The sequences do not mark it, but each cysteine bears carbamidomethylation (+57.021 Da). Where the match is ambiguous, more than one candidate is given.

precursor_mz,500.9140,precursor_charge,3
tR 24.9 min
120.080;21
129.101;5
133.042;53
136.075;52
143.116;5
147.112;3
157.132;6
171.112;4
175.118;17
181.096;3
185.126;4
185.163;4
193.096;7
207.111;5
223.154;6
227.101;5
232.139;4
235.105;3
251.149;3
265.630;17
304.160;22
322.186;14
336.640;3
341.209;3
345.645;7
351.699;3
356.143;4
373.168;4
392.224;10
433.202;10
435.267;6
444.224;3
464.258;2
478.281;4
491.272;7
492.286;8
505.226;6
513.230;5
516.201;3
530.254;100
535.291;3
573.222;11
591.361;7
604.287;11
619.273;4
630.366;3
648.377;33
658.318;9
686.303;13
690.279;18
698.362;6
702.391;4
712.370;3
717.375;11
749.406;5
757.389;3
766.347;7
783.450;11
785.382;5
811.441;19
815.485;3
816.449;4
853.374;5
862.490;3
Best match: IAHLGVGYCPEER (high)
Modifications: only the fixed ones; Chemical formula: C65H101N19O20S; Precursor error: +0.7 ppm; Explained intensity: 69%; Backbone bonds with an ion: 11 of 12; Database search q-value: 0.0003; Measured neutral mass: 1499.720 Da
Fragment assignments:
120.080;21 [?]
129.101;5 [?]
133.042;53 [immonium C(cam)]
136.075;52 [immonium Y]
143.116;5 [internal-LG-CO]
147.112;3 [?]
157.132;6 [a2]
171.112;4 [internal-LG]
175.118;17 [y1]
181.096;3 [?]
185.126;4 [b2]
185.163;4 [?]
193.096;7 [?]
207.111;5 [?]
223.154;6 [internal-HL-CO]
227.101;5 [internal-PE]
232.139;4 [?]
235.105;3 [?]
251.149;3 [internal-HL]
265.630;17 [y4^2]
304.160;22 [y2]
322.186;14 [b3]
336.640;3 [y5-H2O^2]
341.209;3 [?]
345.645;7 [y5^2]
351.699;3 [?]
356.143;4 [internal-PEE]
373.168;4 [?]
392.224;10 [?]
433.202;10 [y3]
435.267;6 [b4]
444.224;3 [?]
464.258;2 [?]
478.281;4 [?]
491.272;7 [?]
492.286;8 [b5]
505.226;6 [y8^2]
513.230;5 [y4-NH3]
516.201;3 [?]
530.254;100 [y4]
535.291;3 [?]
573.222;11 [?]
591.361;7 [b6]
604.287;11 [?]
619.273;4 [?]
630.366;3 [b7-H2O]
648.377;33 [b7]
658.318;9 [?]
686.303;13 [?]
690.279;18 [y5]
698.362;6 [?]
702.391;4 [?]
712.370;3 [?]
717.375;11 [?]
749.406;5 [?]
757.389;3 [?]
766.347;7 [?]
783.450;11 [a8]
785.382;5 [?]
811.441;19 [b8]
815.485;3 [?]
816.449;4 [?]
853.374;5 [?]
862.490;3 [?]

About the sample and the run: Proteins were subjected to digestion with trypsin. Which instrument and fragmentation? Orbitrap Exploris 480 and HCD.